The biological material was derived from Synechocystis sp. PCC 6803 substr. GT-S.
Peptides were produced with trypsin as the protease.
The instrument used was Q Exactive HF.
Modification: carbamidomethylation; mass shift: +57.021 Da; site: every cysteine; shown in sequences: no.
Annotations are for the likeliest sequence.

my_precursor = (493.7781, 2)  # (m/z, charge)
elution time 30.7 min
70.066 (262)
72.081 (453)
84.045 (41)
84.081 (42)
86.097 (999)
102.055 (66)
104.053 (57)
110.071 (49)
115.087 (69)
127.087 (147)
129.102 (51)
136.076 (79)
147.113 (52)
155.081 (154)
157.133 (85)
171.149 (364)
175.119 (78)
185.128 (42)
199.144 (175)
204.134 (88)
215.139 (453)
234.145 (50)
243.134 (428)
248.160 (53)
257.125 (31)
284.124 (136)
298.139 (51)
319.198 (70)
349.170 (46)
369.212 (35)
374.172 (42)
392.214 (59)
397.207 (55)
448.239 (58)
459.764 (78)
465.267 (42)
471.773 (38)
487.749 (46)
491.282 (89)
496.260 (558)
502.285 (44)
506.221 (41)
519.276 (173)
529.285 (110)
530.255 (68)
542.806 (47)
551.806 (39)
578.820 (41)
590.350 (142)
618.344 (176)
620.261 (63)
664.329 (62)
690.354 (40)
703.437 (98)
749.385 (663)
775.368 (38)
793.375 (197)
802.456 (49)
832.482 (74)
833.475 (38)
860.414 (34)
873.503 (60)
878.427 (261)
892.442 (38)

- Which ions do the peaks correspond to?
  70.066 Imm-P
72.081 Imm-V
84.045 Imm-E-H2O
84.081 Imm-K-NH3
86.097 Imm-L/I
102.055 Imm-E
127.087 a2+
129.102 y1-H2O+
147.113 y1+
155.081 b2+
248.160 y2+
284.124 b3+
369.212 a4+
392.214 y4+
397.207 b4+
465.267 y9++
491.282 y5+
590.350 y6+
703.437 y7+
832.482 y8+

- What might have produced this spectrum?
  GPELVVGSTK
Conf.: 99%

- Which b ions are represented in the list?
  b2, b3 and b4.